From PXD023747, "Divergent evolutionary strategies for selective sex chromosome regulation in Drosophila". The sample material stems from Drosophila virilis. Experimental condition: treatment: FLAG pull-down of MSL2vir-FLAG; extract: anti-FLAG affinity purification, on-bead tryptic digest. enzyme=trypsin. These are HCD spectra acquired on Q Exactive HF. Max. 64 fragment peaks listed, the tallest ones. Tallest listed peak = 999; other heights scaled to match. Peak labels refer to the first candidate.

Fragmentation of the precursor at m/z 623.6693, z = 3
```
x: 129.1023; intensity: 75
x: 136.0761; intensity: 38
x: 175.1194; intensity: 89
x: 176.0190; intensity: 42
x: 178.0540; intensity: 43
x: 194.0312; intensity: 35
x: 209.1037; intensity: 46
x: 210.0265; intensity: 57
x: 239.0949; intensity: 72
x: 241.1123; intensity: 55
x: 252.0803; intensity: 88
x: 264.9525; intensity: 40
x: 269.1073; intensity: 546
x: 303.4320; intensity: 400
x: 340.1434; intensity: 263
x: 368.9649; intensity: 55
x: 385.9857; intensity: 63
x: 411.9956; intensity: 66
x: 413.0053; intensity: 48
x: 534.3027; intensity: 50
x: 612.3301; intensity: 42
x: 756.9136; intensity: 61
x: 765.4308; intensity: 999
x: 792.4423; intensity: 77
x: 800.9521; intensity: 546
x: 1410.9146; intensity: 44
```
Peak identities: 175.1194 = y1 +R | 765.4308 = y14++ | 800.9521 = y15++ +A | 534.3027 = y15+++ | 269.1073 = b2 +MH | 340.1434 = b3 +A | 756.9136 = y14-NH3++ | 792.4423 = y15-NH3++ | 241.1123 = a2 | 209.1037 = int HA | 136.0761 = Y immonium
Leading candidate: MHAPGKGISQSALPYRR
ID confidence: 60%
Also possible: other (confidence 40%)